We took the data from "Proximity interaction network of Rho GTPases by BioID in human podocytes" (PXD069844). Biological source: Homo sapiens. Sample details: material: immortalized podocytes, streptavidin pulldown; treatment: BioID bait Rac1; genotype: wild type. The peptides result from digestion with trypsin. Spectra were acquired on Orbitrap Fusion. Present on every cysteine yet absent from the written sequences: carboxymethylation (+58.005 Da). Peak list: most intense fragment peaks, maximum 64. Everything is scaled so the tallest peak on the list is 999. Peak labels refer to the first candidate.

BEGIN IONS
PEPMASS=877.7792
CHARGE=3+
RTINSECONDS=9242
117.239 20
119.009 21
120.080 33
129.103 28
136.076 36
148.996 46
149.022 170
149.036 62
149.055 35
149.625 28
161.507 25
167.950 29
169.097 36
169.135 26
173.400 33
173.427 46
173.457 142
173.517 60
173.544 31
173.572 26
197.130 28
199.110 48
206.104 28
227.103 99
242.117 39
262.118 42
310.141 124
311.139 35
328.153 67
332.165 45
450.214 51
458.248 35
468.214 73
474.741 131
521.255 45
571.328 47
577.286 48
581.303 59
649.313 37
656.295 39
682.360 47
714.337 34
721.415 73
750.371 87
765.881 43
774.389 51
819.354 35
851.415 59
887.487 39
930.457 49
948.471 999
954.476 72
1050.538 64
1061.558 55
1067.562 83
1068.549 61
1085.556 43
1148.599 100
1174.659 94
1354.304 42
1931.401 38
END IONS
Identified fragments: y4 (450.214) | y5 +A (521.255) | y6 +Q (649.313) | y7 +T (750.371) | y8 +T (851.415) | y9 +P (948.471) | y9 2+ (474.741) | y10 +L (1061.558) | y11 +S (1148.599) | b9 (1085.556) | y1-H2O (129.103) | y9-H2O (930.457) | b3-H2O (332.165) | b8-H2O (954.476) | b9-H2O (1067.562) | b9-NH3 (1068.549) | internal-PT (199.110) | internal-PE (227.103) | internal-FN (262.118) | internal-PET-H2O (310.141) | internal-PET (328.153) | immonium F (120.080) | immonium Y (136.076)
Assignment: YSVFNFLTLPETASLPTTQASSEK (0.90)
Modifications: none | Molecular formula: C119H183N27O40 | Calculated mass: 2630.3116 Da | Error: +1.6 ppm | Share of listed intensity explained: 57% | Cleavages seen: 9 of 23 | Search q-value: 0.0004 | Protein: G patch domain-containing protein 1 (GPATCH1, Q9BRR8) | Residues: 645-668 | Taxon: Homo sapiens | Order not fixed by the main ion series: Y1-L9, P10-A13, S21-K24